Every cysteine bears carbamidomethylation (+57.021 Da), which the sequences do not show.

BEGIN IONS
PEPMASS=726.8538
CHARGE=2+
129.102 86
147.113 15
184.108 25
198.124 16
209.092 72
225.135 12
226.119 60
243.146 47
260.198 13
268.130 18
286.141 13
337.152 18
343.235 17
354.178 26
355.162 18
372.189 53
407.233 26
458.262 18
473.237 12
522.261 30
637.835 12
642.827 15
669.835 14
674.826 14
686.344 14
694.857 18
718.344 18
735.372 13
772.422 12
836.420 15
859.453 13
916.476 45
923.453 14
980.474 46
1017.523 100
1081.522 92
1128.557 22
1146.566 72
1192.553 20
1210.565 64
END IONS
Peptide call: NKETGSTNVDM(ox)LK [99%]
Precursor mass error: +0.3 ppm; Backbone bonds with an ion: 11 of 12; Precursor neutral mass: 1451.693 Da; Residues the ladder does not order: N8-V9
Peak assignments:
y1-H2O 129.102
y1 147.113
b2-H2O 225.135
b2-NH3 226.119
b2 243.146
y2 260.198
y3-CH4SO 343.235
b3-H2O 354.178
b3-NH3 355.162
b3 372.189
y3 407.233
y4-CH4SO 458.262
b4 473.237
y4 522.261
y12-CH4SO++ 637.835
y12++ 669.835
prec-CH4SO++ 694.857
b7 718.344
y6 735.372
y7-CH4SO 772.422
y7 836.420
y8-CH4SO 859.453
y9-CH4SO 916.476
y8 923.453
y9 980.474
y10-CH4SO 1017.523
y10 1081.522
y11-CH4SO 1146.566
y11-H2O 1192.553
y11 1210.565

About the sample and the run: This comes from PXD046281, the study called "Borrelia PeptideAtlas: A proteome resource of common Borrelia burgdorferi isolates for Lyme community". In terms of species, the sample is from Borreliella burgdorferi. Sample conditions: run type: fraction series; strain: B31-5A4; extract: total proteome, high pH reversed-phase fractionation; fraction: fraction 2.